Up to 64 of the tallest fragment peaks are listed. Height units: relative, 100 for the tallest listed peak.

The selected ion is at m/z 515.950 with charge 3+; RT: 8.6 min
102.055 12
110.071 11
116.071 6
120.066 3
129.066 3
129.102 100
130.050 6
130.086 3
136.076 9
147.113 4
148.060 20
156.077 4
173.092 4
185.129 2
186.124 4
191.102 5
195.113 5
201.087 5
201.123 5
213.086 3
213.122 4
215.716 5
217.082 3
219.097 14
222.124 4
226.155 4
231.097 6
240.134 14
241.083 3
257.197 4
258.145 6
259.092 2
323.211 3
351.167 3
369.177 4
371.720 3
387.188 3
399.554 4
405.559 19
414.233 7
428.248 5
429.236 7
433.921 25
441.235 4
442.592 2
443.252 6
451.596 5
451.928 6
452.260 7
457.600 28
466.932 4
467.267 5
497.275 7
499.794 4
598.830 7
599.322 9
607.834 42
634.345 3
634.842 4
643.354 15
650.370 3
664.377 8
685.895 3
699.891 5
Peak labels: b11²⁺ 607.834 | y1 148.060 | y2 219.097 | imm. E 102.055 | b11-NH3²⁺ 599.322 | b12²⁺ 664.377 | b11-H2O²⁺ 598.830 | y1-H2O 130.050 | y2-H2O 201.087 | b13²⁺ 699.891 | b9²⁺ 499.794 | b6²⁺ 371.720
Leading candidate: RVKSRDAGKTDIAE
Probability: 0.90
Mods: none
Theoretical neutral mass: 1544.8271 Da
Bonds covered: 5 of 13
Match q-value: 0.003
Order not shown by the fragments: R1-D6, A7-K9, T10-D11

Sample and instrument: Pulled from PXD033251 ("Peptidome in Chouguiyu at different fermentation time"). Species of origin: Siniperca chuatsi. The sample: material: fermented fish (Chouguiyu); treatment: spontaneous fermentation; time: 8 days fermentation; extract: peptide extract (0.01 M HCl, ethanol deproteinised). Digestion: none; peptides measured without protease treatment. Recorded with HCD fragmentation (instrument: Q Exactive HF).